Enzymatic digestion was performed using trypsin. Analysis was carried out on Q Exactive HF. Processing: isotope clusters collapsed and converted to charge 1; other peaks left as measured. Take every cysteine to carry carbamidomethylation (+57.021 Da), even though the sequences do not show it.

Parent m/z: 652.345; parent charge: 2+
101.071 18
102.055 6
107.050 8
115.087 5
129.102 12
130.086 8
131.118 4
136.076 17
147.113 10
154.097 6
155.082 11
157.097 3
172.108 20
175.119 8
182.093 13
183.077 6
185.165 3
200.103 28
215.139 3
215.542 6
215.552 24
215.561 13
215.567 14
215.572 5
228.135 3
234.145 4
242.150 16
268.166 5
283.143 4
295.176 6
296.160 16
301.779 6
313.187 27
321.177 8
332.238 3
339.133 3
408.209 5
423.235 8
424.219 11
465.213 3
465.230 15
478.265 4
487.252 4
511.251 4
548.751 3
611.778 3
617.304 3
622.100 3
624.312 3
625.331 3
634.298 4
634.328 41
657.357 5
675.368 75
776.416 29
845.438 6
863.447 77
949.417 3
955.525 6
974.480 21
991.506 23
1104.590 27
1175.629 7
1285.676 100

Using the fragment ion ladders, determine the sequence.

The precursor m/z of 652.345 at charge 2+ translates to a neutral mass of 1302.675 Da.

y ions in order from the C-terminus, measured from water plus a proton (19.018):
y1 147.113: +128.095 = K
y2 234.145: +87.032 = S
y3 321.177: +87.032 = S
y4 408.209: +87.032 = S
y5 465.230: +57.021 = G
y7 675.368: +210.138 = perhaps L/I + P (order unknown)
y8 776.416: +101.048 = T
y9 863.447: +87.031 = S
y10 991.506: +128.059 = Q
y11 1104.590: +113.084 = L/I
y12 1175.629: +71.039 = A
Beyond the last y ion, up to the whole peptide (MH+): 128.05 = Q

b ladder, read from the N-terminal end, beginning with a proton (1.007):
b2 200.103: +199.096 = perhaps A + Q (order unknown)
b3 313.187: +113.084 = L/I

That gives QALQST[210.138 Da]GSSSK; these steps do not settle the rest. Mass does not tell L from I, so L stands for either.

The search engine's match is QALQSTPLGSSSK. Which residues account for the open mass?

The gap of 210.138 is PL, calculated 210.137.
The peptide's calculated mass is 1302.678 Da.

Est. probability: 0.99
Fragment ions:
- 863.447: y9
- 675.368: y7
- 776.416: y8
- 200.103: b2
- 1104.590: y11
- 313.187: b3
- 991.506: y10
- 974.480: y10-NH3
- 172.108: a2
- 101.071: a1
- 296.160: b3-NH3
- 242.150: internal-LQ
- 465.230: y5
- 182.093: b2-H2O
- 129.102: y1-H2O
- 424.219: b4-NH3
- 147.113: y1
- 321.177: y3
- 423.235: b4-H2O
- 130.086: y1-NH3
- 1175.629: y12
- 295.176: b3-H2O
- 183.077: b2-NH3
- 845.438: y9-H2O
- 408.209: y4
- 268.166: internal-PLG
- 657.357: y7-H2O
- 511.251: b5-NH3
- 487.252: y10-H2O++
- 234.145: y2